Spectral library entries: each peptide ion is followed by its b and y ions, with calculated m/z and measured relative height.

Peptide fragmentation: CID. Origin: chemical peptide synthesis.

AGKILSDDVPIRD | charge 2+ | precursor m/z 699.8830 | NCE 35
257.1608(0.07) <b3>
285.6841(0.02) <b6++>
290.1459(0.03) <y2>
370.2449(0.43) <b4>
403.2299(0.02) <y3>
483.3289(0.37) <b5>
498.7717(0.01) <b10++>
500.2827(1.00) <y4>
515.2642(0.01) <y9++>
570.3610(0.13) <b6>
571.8062(0.05) <y10++>
599.3511(0.72) <y5>
633.3643(0.45) <b12++>
635.8537(0.25) <y11++>
664.3644(0.09) <y12++>
685.3879(0.14) <b7>
714.3781(0.29) <y6>
800.4149(0.29) <b8>
829.4050(0.25) <y7>
899.4833(0.56) <b9>
916.4371(0.90) <y8>
996.5360(0.08) <b10>
1029.5211(0.93) <y9>
1109.6201(0.04) <b11>
1142.6052(0.33) <y10>

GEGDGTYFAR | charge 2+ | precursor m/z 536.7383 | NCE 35
175.1190(0.05) <y1>
187.0713(0.29) <b2>
244.0928(0.06) <b3>
246.1561(0.13) <y2>
357.6821(0.01) <y6++>
359.1198(0.29) <b4>
393.2245(0.35) <y3>
416.1412(0.05) <b5>
443.7063(0.18) <y8++>
508.2276(0.04) <y9++>
517.1889(0.13) <b6>
556.2878(0.56) <y4>
657.3355(0.17) <y5>
680.2522(0.09) <b7>
714.3569(0.66) <y6>
827.3206(0.06) <b8>
829.3839(0.17) <y7>
886.4053(1.00) <y8>
898.3577(0.05) <b9>

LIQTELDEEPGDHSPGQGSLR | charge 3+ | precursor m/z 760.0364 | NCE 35
227.1754(0.02) <b2>
355.2340(0.07) <b3>
456.2816(0.03) <b4>
469.7438(0.02) <y9++>
585.3243(0.12) <b5>
604.2944(0.53) <y12++>
668.8157(0.16) <y13++>
698.4083(0.08) <b6>
714.3893(0.06) <y7>
733.3369(0.23) <y14++>
739.3439(0.02) <b13++>
782.8599(0.01) <b14++>
790.8504(0.48) <y15++>
801.4213(0.02) <y8>
813.4352(0.03) <b7>
847.3925(1.00) <y16++>
911.9138(0.27) <y17++>
938.4802(0.02) <y9>
942.4778(0.03) <b8>
962.4376(0.84) <y18++>
1026.4669(0.82) <y19++>
1053.5072(0.04) <y10>
1071.5204(0.08) <b9>
1083.0089(0.02) <y20++>
1207.5814(0.01) <y12>

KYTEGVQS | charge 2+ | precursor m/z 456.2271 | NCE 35
234.1084(0.40) <y2>
292.1656(0.06) <b2>
333.1768(0.01) <y3>
339.6765(0.12) <b6++>
390.1983(0.17) <y4>
393.2133(0.08) <b3>
403.7058(1.00) <b7++>
519.2409(0.07) <y5>
522.2559(0.13) <b4>
579.2773(0.04) <b5>
620.2886(0.06) <y6>
678.3457(0.98) <b6>
806.4043(0.71) <b7>

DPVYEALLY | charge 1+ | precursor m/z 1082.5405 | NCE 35
604.2613(0.02) <b5>
675.2985(0.09) <b6>
771.3923(0.01) <y6>
788.3825(0.44) <b7>
901.4666(1.00) <b8>

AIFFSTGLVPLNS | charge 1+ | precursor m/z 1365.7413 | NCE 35
430.2296(0.02) <y4>
529.2980(0.03) <y5>
642.3821(0.01) <y6>
699.4036(0.01) <y7>
724.3665(0.03) <b7>
800.4512(0.01) <y8>
837.4505(0.16) <b8>
887.4833(0.01) <y9>
936.5189(1.00) <b9>
1146.6558(0.05) <b11>
1181.6201(0.02) <y11>
1260.6987(0.07) <b12>

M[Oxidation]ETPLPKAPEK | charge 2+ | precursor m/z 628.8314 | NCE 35
277.0853(0.32) <b2>
373.2082(0.26) <y3>
378.1329(0.30) <b3>
440.2686(0.06) <y8++>
444.2453(0.13) <y4>
490.7924(0.23) <y9++>
555.7786(0.02) <b10++>
588.2698(0.30) <b5>
669.3930(0.51) <y6>
782.4771(0.02) <y7>
813.4175(0.04) <b7>
879.5298(1.00) <y8>
884.4546(0.21) <b8>
980.5775(0.21) <y9>
981.5074(0.11) <b9>
1110.5499(0.11) <b10>